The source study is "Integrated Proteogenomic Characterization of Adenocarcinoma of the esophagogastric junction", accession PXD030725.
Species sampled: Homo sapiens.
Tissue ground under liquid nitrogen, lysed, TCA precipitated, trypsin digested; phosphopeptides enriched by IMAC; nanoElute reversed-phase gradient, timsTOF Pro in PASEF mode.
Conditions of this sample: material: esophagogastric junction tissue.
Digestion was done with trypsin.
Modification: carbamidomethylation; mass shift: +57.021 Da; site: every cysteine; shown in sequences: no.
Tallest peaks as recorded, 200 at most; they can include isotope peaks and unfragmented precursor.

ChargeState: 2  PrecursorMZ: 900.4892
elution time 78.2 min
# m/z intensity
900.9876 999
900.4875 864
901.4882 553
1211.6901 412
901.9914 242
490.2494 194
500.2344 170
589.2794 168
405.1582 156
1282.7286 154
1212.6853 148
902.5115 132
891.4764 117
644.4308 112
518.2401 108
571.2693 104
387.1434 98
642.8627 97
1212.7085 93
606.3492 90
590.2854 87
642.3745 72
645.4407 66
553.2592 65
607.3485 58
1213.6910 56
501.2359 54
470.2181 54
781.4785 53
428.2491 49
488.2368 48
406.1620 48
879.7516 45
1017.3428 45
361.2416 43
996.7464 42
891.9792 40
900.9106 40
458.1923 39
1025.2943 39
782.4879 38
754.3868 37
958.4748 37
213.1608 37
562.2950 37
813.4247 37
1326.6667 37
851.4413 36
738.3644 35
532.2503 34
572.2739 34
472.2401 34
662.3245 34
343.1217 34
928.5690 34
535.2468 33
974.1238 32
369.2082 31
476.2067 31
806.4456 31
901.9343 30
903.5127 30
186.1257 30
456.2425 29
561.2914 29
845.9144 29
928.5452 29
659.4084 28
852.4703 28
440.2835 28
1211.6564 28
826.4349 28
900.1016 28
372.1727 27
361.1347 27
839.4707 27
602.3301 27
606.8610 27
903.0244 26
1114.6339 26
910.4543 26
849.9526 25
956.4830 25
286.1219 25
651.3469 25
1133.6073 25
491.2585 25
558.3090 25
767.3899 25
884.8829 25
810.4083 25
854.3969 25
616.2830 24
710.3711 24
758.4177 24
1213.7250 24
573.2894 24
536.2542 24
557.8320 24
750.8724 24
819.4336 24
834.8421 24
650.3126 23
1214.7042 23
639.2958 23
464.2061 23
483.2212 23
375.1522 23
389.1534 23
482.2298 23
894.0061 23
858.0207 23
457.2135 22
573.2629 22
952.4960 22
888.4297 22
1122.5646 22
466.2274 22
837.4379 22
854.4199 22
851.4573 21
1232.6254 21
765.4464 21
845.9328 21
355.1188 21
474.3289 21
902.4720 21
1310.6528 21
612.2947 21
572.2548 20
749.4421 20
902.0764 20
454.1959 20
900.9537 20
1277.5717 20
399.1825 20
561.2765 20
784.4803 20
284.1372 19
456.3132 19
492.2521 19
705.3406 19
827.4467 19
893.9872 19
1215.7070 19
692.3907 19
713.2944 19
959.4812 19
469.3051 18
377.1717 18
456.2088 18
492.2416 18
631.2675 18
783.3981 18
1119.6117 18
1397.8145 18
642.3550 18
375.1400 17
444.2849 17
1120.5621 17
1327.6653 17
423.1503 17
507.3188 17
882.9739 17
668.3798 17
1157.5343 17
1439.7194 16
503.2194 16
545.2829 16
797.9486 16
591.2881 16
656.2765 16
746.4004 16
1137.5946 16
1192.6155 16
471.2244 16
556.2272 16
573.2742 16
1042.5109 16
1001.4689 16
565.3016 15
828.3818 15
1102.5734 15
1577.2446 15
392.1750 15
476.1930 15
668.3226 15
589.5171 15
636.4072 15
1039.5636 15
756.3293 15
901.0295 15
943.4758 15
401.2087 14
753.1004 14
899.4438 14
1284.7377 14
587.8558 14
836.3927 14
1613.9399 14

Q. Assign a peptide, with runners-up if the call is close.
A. TSDTIAPWFHGILTLK - 0.99

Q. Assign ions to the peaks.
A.
284.1372: internal PW
361.2416: y3
387.1434: b4-H2O
405.1582: b4
406.1620: b4 isotope
456.3132: y4-H2O
474.3289: y4
490.2494: a5
500.2344: b5-H2O
501.2359: b5-H2O isotope
518.2401: b5
557.8320: y9++
571.2693: b6-H2O
572.2739: b6-H2O isotope
573.2742: b6-H2O 2nd isotope
589.2794: b6
590.2854: b6 isotope
591.2881: b6 2nd isotope
606.3492: y10++
644.4308: y6
668.3226: b7-H2O
738.3644: internal PWFHGI
781.4785: y7
782.4879: y7 isotope
806.4456: y14++
849.9526: y15++
854.3969: b8-H2O
891.4764: p-H2O++
891.9792: p-H2O++ isotope
900.4875: p++
900.9876: p++ isotope
901.4882: p++ 2nd isotope
901.9914: p++ 3rd isotope
928.5690: y8
1001.4689: b9-H2O
1114.6339: y9
1211.6901: y10
1212.6853: y10 isotope
1213.6910: y10 2nd isotope
1214.7042: y10 3rd isotope
1282.7286: y11
1326.6667: b12
1327.6653: b12 isotope
1439.7194: b13

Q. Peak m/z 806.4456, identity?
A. The annotation at m/z 806.4456 is y14++, which stands for the last 14 residues (DTIAPWFHGILTLK), charge 2+.